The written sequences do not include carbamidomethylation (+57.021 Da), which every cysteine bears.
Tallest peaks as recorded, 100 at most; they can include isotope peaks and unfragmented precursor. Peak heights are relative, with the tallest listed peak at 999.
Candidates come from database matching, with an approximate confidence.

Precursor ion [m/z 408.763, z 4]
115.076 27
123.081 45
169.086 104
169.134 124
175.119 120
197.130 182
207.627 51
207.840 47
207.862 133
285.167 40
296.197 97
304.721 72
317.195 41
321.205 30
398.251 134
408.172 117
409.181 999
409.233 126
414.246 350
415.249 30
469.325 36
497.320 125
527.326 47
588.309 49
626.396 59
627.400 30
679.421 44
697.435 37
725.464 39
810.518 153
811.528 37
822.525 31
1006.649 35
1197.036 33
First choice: RQLVVTLPVVLPAAR
Match confidence: almost certain
Modified residues: none
Monoisotopic mass: 1631.0246 Da
Matched intensity: 51%
Bond coverage: 11 of 14
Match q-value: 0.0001
Order not shown by the fragments: R1-Q2, V5-T6
Ion assignments: internal PV-CO at 169.134, y1+ at 175.119, internal PV at 197.130, y4++ at 207.627, b2+ at 285.167, internal PVV at 296.197, y3+ at 317.195, b3+ at 398.251, y4+ at 414.246, y4+ 13C at 415.249, a4+ at 469.325, b4+ at 497.320, y5+ at 527.326, y6+ at 626.396, y6+ 13C at 627.400, b6-H2O+ at 679.421, b6+ at 697.435, y7+ at 725.464, b7+ at 810.518, b7+ 13C at 811.528, y8+ at 822.525, b9+ at 1006.649

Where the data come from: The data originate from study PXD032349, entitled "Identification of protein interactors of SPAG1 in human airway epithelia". Taxon: Homo sapiens. The enzyme used for digestion was trypsin. Instrument: Q Exactive HF, HCD.